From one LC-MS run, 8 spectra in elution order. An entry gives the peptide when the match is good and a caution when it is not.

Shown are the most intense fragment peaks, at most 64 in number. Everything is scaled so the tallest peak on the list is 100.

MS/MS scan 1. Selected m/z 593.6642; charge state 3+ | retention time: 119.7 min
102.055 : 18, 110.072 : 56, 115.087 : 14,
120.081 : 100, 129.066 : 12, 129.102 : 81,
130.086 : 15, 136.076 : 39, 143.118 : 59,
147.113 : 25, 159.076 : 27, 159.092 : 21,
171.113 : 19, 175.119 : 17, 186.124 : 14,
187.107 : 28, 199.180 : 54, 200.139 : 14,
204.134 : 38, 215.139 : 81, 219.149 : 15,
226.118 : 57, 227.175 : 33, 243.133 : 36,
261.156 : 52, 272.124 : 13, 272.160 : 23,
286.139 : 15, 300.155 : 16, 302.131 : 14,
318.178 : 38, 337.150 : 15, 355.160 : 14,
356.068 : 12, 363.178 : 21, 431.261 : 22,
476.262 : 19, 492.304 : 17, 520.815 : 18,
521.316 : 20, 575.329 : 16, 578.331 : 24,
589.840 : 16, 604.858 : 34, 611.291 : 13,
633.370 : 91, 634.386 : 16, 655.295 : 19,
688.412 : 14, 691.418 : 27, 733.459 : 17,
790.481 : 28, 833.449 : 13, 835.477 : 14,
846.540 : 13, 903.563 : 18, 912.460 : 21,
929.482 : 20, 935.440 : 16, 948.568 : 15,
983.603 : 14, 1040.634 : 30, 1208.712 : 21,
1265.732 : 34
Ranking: unassigned

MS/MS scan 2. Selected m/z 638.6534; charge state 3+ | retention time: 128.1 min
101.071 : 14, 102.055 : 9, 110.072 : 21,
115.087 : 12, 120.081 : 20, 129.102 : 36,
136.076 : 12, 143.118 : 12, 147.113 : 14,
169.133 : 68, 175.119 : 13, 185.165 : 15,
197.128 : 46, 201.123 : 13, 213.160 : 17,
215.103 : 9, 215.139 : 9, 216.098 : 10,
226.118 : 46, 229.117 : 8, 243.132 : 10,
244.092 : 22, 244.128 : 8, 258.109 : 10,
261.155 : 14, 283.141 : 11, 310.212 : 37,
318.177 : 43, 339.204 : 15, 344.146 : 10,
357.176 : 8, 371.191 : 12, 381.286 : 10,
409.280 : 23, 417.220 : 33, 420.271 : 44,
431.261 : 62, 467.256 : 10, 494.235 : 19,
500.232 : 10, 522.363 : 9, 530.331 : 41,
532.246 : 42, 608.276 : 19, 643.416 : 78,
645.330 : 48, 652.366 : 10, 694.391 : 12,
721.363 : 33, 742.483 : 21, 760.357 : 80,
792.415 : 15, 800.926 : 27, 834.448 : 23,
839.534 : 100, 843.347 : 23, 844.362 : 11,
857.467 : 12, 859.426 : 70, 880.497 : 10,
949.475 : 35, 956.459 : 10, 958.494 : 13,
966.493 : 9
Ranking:
* LQ[Deamidated]QELDDLVVDLDNQR, highly likely
* LQQ[Deamidated]ELDDLVVDLDNQR, less likely
Localization is not certain.
PTMs: deamidation on Q2
Formula: C80H132N22O32
Cleavages seen: 10 of 15
Protein: Myosin-11 (Myh11, O08638)
Stretches of unproven order: L1-Q2, L5-L8, N14-Q15
Peak annotations under the best match: 175.12: y1, 417.22: y3, 532.25: y4, 645.33: y5, 760.36: y6, 859.43: y7, 958.49: y8, 243.13: b2, 371.19: b3, 500.23: b4, 956.46: b8, 215.14: a2, 344.15: int. LDD, 101.07: immonium Q, 102.06: immonium E

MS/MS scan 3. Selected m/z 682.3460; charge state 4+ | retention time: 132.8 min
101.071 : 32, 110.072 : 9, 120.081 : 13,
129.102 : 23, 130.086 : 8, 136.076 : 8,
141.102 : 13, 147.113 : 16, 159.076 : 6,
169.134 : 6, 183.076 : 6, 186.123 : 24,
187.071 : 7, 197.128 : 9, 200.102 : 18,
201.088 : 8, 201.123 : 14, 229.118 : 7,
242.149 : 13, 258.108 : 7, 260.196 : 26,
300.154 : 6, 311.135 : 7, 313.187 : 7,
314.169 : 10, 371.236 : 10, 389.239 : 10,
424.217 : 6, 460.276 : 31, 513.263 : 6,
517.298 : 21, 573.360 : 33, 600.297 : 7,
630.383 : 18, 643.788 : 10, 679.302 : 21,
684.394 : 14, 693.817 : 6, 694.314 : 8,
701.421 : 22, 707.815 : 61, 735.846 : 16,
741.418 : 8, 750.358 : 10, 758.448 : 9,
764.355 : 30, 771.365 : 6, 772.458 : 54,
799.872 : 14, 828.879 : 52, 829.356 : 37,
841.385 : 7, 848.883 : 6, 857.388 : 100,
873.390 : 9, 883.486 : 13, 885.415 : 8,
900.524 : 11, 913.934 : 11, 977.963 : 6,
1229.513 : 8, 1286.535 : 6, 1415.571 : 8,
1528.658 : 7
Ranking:
* K[Carbamidomethyl]LEGDASDFHEQIADLQAQIAELK, about even
* [Carbamidomethyl]-KLEGDASDFHEQIADLQAQIAELK, less likely
* KLEGD[Carbamidomethyl]ASDFHEQIADLQAQIAELK, less likely
* KLE[Carbamidomethyl]GDASDFHEQIADLQAQIAELK, less likely
Localization is not certain.
Protein: Myosin-11 (Myh11, O08638)
Peak annotations under the best match: 147.11: y1, 260.20: y2, 389.24: y3, 460.28: y4, 573.36: y5, 701.42: y6, 772.46: y7, 900.52: y8, 600.30: b5, 873.39: b8, 643.79: b11²⁺, 707.82: b12²⁺, 764.36: b13²⁺, 799.87: b14²⁺, 857.39: b15²⁺, 913.93: b16²⁺, 977.96: b17²⁺, 129.10: y1-H2O, 130.09: y1-NH3, 684.39: y6-NH3, 883.49: y8-NH3, 141.10: b2-H2O²⁺, 848.88: b15-NH3²⁺, 159.08: int. AS, 183.08: int. AE-H2O, 187.07: int. EG, 200.10: int. QA, 201.09: int. AE, 201.12: int. DL-CO, 229.12: int. DL, 242.15: int. QI, 258.11: int. EQ, 300.15: int. LEG, 313.19: int. QIA, 314.17: int. IAE, 101.07: immonium Q, 110.07: immonium H, 120.08: immonium F

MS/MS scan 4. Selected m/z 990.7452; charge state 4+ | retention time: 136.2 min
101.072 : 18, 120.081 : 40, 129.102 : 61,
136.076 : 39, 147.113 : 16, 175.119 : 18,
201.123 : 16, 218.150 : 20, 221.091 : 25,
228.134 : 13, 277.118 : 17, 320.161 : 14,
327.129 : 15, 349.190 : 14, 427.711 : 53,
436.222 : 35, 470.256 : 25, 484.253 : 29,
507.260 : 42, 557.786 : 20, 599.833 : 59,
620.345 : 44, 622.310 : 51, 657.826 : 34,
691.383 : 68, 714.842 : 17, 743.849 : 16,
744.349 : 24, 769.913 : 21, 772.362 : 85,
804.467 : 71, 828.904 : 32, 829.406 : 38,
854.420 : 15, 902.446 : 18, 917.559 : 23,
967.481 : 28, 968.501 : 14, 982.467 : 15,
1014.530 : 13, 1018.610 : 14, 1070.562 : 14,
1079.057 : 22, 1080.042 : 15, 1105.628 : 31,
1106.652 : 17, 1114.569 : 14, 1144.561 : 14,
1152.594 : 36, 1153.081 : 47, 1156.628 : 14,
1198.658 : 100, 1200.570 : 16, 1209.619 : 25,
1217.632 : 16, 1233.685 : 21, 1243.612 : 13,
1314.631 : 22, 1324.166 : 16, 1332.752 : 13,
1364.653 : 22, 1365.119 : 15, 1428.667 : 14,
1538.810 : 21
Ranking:
* YGVKPH[Carbamidomethyl]DIFEANDLFENTNHTQVQSTLLALASMAK, about even
* YGVK[Carbamidomethyl]PHDIFEANDLFENTNHTQVQSTLLALASMAK, less likely
* YGVKPHD[Carbamidomethyl]IFEANDLFENTNHTQVQSTLLALASMAK, less likely
Localization is not certain.
Peak annotations under the best match: 147.11: y1, 218.15: y2, 349.19: y3, 436.22: y4, 507.26: y5, 620.35: y6, 691.38: y7, 804.47: y8, 917.56: y9, 1018.61: y10, 1105.63: y11, 1233.69: y12, 1332.75: y13, 1014.53: y19²⁺, 1079.06: y20²⁺, 1152.59: y21²⁺, 221.09: b2, 320.16: b3, 854.42: b7, 427.71: b7²⁺, 484.25: b8²⁺, 1114.57: b9, 557.79: b9²⁺, 1243.61: b10, 622.31: b10²⁺, 1314.63: b11, 657.83: b11²⁺, 714.84: b12²⁺, 772.36: b13²⁺, 828.90: b14²⁺, 902.45: b15²⁺, 129.10: y1-H2O, 201.12: y2-NH3, 228.13: int. QV, 277.12: int. FE, 101.07: immonium Q, 120.08: immonium F, 136.08: immonium Y, 829.41: b14²⁺ isotope

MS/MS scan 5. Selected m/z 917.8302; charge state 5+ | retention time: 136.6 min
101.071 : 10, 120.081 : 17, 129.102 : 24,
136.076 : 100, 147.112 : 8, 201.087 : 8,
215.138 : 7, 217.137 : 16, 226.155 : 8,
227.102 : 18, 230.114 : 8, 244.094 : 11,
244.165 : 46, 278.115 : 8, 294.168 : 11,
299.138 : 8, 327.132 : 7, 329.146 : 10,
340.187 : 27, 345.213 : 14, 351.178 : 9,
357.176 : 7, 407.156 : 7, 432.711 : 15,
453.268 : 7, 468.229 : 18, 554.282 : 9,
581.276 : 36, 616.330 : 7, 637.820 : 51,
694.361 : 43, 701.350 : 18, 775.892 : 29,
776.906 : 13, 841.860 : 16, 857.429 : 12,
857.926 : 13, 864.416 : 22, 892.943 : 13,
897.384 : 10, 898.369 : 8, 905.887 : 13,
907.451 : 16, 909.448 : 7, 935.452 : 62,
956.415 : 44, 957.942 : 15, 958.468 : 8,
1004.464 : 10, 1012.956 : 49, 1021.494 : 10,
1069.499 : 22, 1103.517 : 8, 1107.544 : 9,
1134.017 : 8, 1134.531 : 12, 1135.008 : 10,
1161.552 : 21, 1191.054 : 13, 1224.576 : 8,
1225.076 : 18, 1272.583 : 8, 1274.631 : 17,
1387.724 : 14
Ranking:
* RHPYFYAPELLYYAEQYNEILTQC[Propionamide]C[Carbamidomethyl]AEADKESC[Carbamidomethyl]LTPK, more likely than not
Peak annotations: 147.11: y1, 244.17: y2, 345.21: y3, 841.86: y14²⁺, 905.89: y15²⁺, 956.42: y16²⁺, 1012.96: y17²⁺, 1069.50: y18²⁺, 1134.02: y19²⁺, 1191.05: y20²⁺, 1272.58: y21²⁺, 294.17: b2, 554.28: b4, 701.35: b5, 351.18: b5²⁺, 864.42: b6, 432.71: b6²⁺, 935.45: b7, 468.23: b7²⁺, 1161.55: b9, 581.28: b9²⁺, 1274.63: b10, 637.82: b10²⁺, 1387.72: b11, 694.36: b11²⁺, 775.89: b12²⁺, 857.43: b13²⁺, 892.94: b14²⁺, 1021.49: b16²⁺, 1224.58: b19²⁺, 1103.52: b26³⁺, 129.10: y1-H2O, 226.16: y2-H2O, 897.38: y15-NH3²⁺, 907.45: a7, 201.09: int. AE, 215.14: int. LT, 227.10: int. PE, 230.11: int. TQ, 244.09: int. NE, 278.12: int. YN, 299.14: int. YY-CO, 327.13: int. YY, 329.15: int. AEQ, 340.19: int. PEL, 357.18: int. NEI, 407.16: int. YNE, 453.27: int. PELL, 616.33: int. PELLY, 101.07: immonium Q, 120.08: immonium F, 136.08: immonium Y, 857.93: b13²⁺ isotope, 1225.08: b19²⁺ isotope

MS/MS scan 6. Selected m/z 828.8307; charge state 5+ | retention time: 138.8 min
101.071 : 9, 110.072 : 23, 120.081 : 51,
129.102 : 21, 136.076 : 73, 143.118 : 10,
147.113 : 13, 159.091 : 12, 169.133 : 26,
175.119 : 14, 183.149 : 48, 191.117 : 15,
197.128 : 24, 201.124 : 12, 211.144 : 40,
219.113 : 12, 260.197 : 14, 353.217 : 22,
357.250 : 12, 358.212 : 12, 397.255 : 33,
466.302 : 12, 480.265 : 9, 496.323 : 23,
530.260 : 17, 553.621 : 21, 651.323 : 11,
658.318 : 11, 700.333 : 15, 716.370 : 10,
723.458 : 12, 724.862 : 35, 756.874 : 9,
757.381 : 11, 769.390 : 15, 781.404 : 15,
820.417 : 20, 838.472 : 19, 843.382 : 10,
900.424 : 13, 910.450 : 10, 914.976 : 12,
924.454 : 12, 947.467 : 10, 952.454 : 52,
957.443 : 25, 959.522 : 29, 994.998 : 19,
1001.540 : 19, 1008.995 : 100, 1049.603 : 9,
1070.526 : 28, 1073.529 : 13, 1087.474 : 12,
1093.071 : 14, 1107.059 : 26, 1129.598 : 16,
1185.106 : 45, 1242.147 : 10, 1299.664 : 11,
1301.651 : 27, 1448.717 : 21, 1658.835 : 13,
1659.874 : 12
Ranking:
* AFITHGGTN[Deamidated]GIYEAIYHGIPVVGIPLFGDQYDNIVHLK, highly likely
PTMs: deamidation on N9
Formula: C194H287N47O54
Cleavages seen: 21 of 37
Protein: UDP-glucuronosyltransferase (Ugt2b34, Q8K154)
Stretches of unproven order: A1-F2, I3-N9, Y12-G18, P20-V21, G28-D29, N33-I34
Peak annotations: 147.11: y1, 260.20: y2, 397.26: y3, 496.32: y4, 723.46: y6, 838.47: y7, 1001.54: y8, 1129.60: y9, 1301.65: y11, 651.32: y11²⁺, 1448.72: y12, 724.86: y12²⁺, 781.40: y13²⁺, 1658.84: y14, 553.62: y14³⁺, 914.98: y16²⁺, 219.11: b2, 900.42: b9, 957.44: b10, 1070.53: b11, 952.45: b18²⁺, 1009.00: b19²⁺, 1107.06: b21²⁺, 1185.11: b23²⁺, 129.10: y1-H2O, 191.12: a2, 169.13: int. PV-CO, 183.15: int. IP-CO, 197.13: int. PV, 211.14: int. IP, 353.22: int. PVVG, 358.21: int. PLF, 466.30: int. PVVGI, 530.26: int. PLFGD, 658.32: int. PLFGDQ, 101.07: immonium Q, 110.07: immonium H, 120.08: immonium F, 136.08: immonium Y

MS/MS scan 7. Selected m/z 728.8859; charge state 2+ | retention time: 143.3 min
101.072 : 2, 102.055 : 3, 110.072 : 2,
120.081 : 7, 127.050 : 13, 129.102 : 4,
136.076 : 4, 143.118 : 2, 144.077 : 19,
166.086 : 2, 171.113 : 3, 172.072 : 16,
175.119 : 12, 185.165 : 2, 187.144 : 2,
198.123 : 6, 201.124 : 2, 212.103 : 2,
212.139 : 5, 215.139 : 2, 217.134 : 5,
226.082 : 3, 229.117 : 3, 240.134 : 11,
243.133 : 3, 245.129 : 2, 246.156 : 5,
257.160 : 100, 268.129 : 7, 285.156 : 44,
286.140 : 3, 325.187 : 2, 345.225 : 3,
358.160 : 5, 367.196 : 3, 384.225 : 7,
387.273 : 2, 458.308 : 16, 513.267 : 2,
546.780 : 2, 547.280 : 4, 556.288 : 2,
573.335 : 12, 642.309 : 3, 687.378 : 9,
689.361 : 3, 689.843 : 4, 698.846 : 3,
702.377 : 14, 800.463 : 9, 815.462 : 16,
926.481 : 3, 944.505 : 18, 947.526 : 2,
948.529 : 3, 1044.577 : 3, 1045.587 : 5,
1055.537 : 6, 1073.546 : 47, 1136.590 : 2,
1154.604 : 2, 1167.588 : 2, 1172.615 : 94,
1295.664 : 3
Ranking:
* [Carbamidomethyl]-NIVEEIEDLVAR, more likely than not
Peak annotations: 175.12: y1, 246.16: y2, 345.23: y3, 458.31: y4, 573.34: y5, 702.38: y6, 815.46: y7, 944.51: y8, 1073.55: y9, 1172.62: y10, 172.07: b1, 285.16: b2, 384.23: b3, 513.27: b4, 642.31: b5, 1055.54: y9-H2O, 1154.60: y10-H2O, 268.13: b2-NH3, 367.20: b3-NH3, 144.08: a1, 257.16: a2, 143.12: int. VA-CO, 171.11: int. VA, 201.12: int. VE-CO, 215.14: int. EI-CO, 229.12: int. VE, 243.13: int. EI, 358.16: int. VEE, 102.06: immonium E

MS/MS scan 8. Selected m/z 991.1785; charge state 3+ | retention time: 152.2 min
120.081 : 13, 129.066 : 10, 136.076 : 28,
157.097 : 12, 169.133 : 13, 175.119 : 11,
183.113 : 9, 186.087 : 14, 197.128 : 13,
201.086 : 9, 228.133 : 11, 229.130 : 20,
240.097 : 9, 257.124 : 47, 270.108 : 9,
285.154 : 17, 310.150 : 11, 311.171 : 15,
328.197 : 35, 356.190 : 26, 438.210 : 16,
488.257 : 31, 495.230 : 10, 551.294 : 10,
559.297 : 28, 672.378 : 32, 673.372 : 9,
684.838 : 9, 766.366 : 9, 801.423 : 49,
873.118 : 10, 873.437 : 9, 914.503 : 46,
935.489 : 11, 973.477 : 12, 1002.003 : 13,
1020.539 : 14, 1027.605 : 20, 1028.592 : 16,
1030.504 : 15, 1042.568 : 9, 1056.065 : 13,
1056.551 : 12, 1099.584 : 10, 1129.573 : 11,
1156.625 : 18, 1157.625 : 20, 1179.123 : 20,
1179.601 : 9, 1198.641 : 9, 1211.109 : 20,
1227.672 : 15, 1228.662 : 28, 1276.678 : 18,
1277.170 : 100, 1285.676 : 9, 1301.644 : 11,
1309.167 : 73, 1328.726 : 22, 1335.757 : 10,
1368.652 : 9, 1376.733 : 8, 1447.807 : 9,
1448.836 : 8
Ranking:
* VGAGAPVYM[Oxidation]AAVLEYLTAEILELAGNAAR, carrying a sodium ion in place of a proton (+21.982 Da) at an undetermined site, more likely than not
* VGAGAP[Oxidation]VYMAAVLEYLTAEILELAGNAAR, carrying a sodium ion in place of a proton (+21.982 Da) at an undetermined site, less likely
Localization is not certain.
Peak annotations under the best match: 175.12: y1, 488.26: y5, 559.30: y6, 672.38: y7, 801.42: y8, 914.50: y9, 1027.61: y10, 1156.63: y11, 1227.67: y12, 1328.73: y13, 157.10: b2, 228.13: b3, 285.15: b4, 356.19: b5, 229.13: y2-NH3, 1198.64: b13-H2O, 328.20: a5, 186.09: int. GAG, 257.12: int. NAA, 136.08: immonium Y, 1157.63: y11 isotope

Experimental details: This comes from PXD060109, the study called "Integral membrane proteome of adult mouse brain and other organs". The analysed material came from Mus musculus. The sample: genotype: wild type; material: bladder; extract: integral membrane fraction (carbonate-extracted); time: adult. Digestion was done with trypsin.